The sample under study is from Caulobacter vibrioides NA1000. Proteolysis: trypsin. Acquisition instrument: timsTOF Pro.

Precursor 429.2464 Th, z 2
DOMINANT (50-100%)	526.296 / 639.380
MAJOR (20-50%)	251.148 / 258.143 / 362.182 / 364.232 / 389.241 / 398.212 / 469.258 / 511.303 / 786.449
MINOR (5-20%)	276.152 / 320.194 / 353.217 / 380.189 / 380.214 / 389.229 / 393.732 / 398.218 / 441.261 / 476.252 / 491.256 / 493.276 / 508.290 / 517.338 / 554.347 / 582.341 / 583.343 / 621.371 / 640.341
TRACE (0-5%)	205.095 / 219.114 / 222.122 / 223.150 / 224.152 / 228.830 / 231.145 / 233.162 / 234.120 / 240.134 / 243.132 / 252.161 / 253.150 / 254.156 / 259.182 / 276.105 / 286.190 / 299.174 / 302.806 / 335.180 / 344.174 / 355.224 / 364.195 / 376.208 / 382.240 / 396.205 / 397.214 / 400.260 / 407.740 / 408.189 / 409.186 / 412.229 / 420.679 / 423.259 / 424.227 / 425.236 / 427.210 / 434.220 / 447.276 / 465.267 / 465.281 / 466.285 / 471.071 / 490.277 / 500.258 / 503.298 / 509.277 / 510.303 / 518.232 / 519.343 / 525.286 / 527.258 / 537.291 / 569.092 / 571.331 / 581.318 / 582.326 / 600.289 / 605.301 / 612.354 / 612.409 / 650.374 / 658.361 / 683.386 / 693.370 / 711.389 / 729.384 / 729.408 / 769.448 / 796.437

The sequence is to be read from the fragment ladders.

From precursor m/z 429.2464 and charge 2+, the neutral mass comes to 856.478 Da.

Take water plus a proton (19.018) as the start and read the y series from the C-terminus:
y2 276.152: +257.134 = maybe A + W, or E + K, or R + T; order not shown
y3 389.241: +113.089 = L/I
y4 526.296: +137.055 = H
y5 639.380: +113.084 = L/I
y6 786.449: +147.069 = F
Between the last y ion and the whole peptide (MH+): 71.04 = A

Beginning at a proton (1.007), read the b ions from the N-terminus:
b2 219.114: +218.107 = maybe A + F; order not shown
b4 469.258: +250.144 = maybe H + L/I; order not shown
b5 582.341: +113.083 = L/I
b6 711.389: +129.048 = E
Delta (MH+ - H2O - last b): 128.09 = K

The peptide assignment is AFLHLEK, for which the calculated mass is 856.481 Da. The ladders do not distinguish L from I.

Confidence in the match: confident, 99%
Ion assignments: b2 = 219.114, int LE = 243.132, y2-18 = 258.143, y2 = 276.152, y5(2+) = 320.194, int LHL = 364.232, y3 = 389.241, y6(2+) = 393.732, int FLH = 398.218, a4 = 441.261, b4 = 469.258, int LHLE = 493.276, y4-18 = 508.290, y4-17 = 509.277, int FLHL = 511.303, y4 = 526.296, a5 = 554.347, b5 = 582.341, y5-18 = 621.371, y5 = 639.380, a6 = 683.386, b6-18 = 693.370, b6 = 711.389, y6 = 786.449